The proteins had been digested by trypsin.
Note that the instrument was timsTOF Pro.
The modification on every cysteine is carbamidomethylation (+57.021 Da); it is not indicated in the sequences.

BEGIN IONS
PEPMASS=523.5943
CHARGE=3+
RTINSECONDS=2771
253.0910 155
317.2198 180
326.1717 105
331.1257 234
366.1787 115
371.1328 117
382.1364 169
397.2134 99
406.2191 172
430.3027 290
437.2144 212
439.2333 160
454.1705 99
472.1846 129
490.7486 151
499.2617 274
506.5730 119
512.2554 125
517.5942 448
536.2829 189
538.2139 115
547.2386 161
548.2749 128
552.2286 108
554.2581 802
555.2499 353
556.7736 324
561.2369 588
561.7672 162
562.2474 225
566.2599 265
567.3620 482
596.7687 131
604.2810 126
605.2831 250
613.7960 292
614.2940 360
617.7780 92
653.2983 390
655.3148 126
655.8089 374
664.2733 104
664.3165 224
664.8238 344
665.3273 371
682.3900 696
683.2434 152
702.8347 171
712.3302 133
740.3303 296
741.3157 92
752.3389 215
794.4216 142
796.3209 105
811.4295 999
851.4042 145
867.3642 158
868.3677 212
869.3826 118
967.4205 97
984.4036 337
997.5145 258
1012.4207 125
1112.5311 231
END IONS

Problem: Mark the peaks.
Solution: y3 +AVK (317.2198), y4 +L (430.3027), y5 +H (567.3620), y6 +D (682.3900), y7 +E (811.4295), y7++ (406.2191), y8 +W (997.5145), y8++ (499.2617), y9 +D (1112.5311), y9++ (556.7736), y10++ +N (613.7960), y11++ +T (664.3165), y7-H2O++ (397.2134), y8-NH3++ (490.7486), y10-NH3++ (605.2831), y11-H2O++ (655.3148), y11-NH3++ (655.8089), b3-NH3 (326.1717), b4-H2O (439.2333), b5-H2O (554.2581), b5-NH3 (555.2499), b6-H2O (740.3303), b6-NH3 (741.3157), b7-H2O (869.3826), b8-H2O (984.4036), b9-H2O++ (561.2369), b10-H2O++ (617.7780), b11-H2O++ (653.2983), b12-H2O++ (702.8347), p-H2O+++ (517.5942), int(TND) (331.1257), int(DHL) (366.1787), int(EDH) (382.1364), int(DHLA) (437.2144), y10++ iso1 (614.2940), y11++ iso1 (664.8238), y11++ iso2 (665.3273)

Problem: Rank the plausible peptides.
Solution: QLTNDWEDHLAVK
Match probability: 99%

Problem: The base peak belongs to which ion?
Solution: Peak at m/z 811.4295, assigned y7: the last 7 residues (EDHLAVK), charge 1+.

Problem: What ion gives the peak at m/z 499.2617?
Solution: That peak, m/z 499.2617, is y8++: the last 8 residues (WEDHLAVK), charge 2+.

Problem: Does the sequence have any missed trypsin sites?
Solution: There are none.